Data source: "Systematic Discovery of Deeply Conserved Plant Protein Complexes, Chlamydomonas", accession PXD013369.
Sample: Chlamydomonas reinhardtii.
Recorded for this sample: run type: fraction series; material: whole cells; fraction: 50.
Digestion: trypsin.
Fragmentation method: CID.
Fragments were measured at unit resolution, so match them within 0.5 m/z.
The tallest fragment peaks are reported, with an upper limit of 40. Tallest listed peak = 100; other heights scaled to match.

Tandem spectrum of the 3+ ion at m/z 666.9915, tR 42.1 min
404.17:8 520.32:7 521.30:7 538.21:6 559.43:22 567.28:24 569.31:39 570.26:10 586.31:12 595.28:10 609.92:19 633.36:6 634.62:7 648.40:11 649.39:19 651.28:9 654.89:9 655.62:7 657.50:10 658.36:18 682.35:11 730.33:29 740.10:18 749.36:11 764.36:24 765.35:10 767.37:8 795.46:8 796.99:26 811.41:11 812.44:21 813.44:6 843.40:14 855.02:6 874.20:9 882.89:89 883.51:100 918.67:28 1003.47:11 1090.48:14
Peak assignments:
y5: 633.36
y10^2: 559.43
y11^2 +T: 609.92
y13^2 +ME: 740.10
y14^2 +N: 796.99
y16^2 +GD: 882.89
y17^2 +A: 918.67
b5: 521.30
Plausible peptides:
#1 YAGDNMETPSGDKFVVLR (90%)
Mods: none; Chemical formula: C87H135N23O29S; Calculated monoisotopic mass: 1997.9517 Da; Error: +0.5 ppm; Explained intensity: 30%; Cleavages seen: 7 of 17; Taxon: Chlamydomonas reinhardtii; Observed mass: 1997.953 Da; Order not fixed by the main ion series: G3-D4, M6-E7, P9-K13, F14-R18